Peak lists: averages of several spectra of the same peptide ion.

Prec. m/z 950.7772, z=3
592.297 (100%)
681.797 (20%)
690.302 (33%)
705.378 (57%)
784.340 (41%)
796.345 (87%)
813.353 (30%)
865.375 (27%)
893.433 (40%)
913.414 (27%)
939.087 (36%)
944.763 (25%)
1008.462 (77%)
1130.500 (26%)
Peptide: HAAPSSSSAPTAASSSSTGSLDGMISATSAR, 60%; something else, 40%
Peak annotations: [(592.30, "y6"), (690.30, "b16-H2O++"), (705.38, "y7"), (784.34, "b18-H2O++"), (796.35, "b9"), (865.38, "b20++"), (944.76, "prec-H2O+++"), (1008.46, "y10")]

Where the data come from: The biological source of the sample is Zea mays. The data were collected using CID fragmentation.